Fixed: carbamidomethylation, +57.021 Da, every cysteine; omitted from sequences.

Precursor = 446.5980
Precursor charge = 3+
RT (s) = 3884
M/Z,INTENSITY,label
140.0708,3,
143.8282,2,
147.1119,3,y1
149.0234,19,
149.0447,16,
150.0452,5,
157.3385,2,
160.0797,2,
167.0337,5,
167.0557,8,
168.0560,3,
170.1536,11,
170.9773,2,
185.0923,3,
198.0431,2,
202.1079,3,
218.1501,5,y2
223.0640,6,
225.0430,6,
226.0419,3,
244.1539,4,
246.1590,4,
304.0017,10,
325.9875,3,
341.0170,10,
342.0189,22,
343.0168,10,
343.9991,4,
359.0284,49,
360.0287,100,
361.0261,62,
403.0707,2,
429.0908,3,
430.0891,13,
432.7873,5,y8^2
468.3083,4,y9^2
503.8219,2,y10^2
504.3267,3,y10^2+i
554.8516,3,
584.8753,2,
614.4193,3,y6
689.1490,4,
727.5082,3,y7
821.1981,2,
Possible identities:
1) ETTAAHLALLVAK (very likely)
Mods: none
Monoisotopic mass: 1336.7715 Da
Error: +0.5 ppm
Intensity explained: 6%
Bond coverage: 7 of 12
Taxon: Danio rerio

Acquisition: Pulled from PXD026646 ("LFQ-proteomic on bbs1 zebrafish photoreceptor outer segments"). Organism of origin: Danio rerio. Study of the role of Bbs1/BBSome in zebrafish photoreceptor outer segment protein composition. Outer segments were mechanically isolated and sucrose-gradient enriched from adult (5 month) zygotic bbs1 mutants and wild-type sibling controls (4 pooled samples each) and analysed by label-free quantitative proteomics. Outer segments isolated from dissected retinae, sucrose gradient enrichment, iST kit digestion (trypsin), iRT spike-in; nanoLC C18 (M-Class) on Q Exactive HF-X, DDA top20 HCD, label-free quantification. Experimental condition: material: photoreceptor outer segments (retina); genotype: bbs1 knockout; time: adult, 5 months; extract: sucrose gradient enriched outer segments. Digest: trypsin. Fragmentation technique: HCD.